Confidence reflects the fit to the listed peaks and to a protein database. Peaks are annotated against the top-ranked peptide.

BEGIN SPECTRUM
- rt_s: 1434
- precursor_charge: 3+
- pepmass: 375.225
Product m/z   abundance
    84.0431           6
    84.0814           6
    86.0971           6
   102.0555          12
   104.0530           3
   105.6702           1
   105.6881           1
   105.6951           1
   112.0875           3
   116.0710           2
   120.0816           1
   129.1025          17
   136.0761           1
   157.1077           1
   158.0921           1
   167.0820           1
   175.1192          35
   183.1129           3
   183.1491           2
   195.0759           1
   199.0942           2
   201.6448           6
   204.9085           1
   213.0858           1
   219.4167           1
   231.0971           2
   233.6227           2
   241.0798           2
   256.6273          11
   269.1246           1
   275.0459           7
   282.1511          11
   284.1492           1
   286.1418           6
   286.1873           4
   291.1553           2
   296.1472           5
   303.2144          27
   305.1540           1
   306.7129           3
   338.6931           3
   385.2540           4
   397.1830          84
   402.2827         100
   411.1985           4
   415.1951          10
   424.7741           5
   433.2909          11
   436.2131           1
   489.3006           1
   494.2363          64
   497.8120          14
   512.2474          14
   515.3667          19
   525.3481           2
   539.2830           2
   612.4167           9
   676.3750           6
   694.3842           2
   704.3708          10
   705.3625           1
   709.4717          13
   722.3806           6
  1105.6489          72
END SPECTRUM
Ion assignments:
ion	m/z
y(1)	175.1192
y(2)	303.2144
y(3)	402.2827
y(3)²⁺	201.6448
y(4)	515.3667
y(5)	612.4167
y(5)²⁺	306.7129
y(6)	709.4717
y(7)²⁺	433.2909
y(8)²⁺	497.8120
b(3)	415.1951
b(4)	512.2474
b(4)²⁺	256.6273
b(5)²⁺	305.1540
b(6)	722.3806
y(1)-H2O	157.1077
y(1)-NH3	158.0921
y(2)-NH3	286.1873
y(3)-NH3	385.2540
y(7)-NH3²⁺	424.7741
y(8)-NH3²⁺	489.3006
b(2)-H2O	241.0798
b(3)-H2O	397.1830
b(3)-H2O²⁺	199.0942
b(4)-H2O	494.2363
b(5)-H2O²⁺	296.1472
b(6)-H2O	704.3708
b(6)-NH3	705.3625
a(1)	102.0555
a(2)	231.0971
a(6)	694.3842
Imm-E-H2O	84.0431
Imm-K-NH3	84.0814
Imm-L/I	86.0971
Imm-R-NH3	112.0875
Matches:
1. EERPPIVKR (confidence 0.99)
Modified residues: none
Elemental formula: C49H86N16O14
Theoretical neutral mass: 1122.6509 Da
Share of listed intensity explained: 76%
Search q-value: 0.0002
From protein: Transforming growth factor-beta receptor-associated protein 1 (TGFBRAP1, Q8WUH2)
Protein positions: 207-215
Species: Homo sapiens
Neutral mass: 1122.653 Da
Residues the ladder does not order: none

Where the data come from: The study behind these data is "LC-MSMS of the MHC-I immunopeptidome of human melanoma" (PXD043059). Sample source (organism): Homo sapiens. The sample: extract: MHC class I immunoprecipitated peptides. The spectra come from peptides that were not subjected to protease digestion. Data acquired on orbitrap.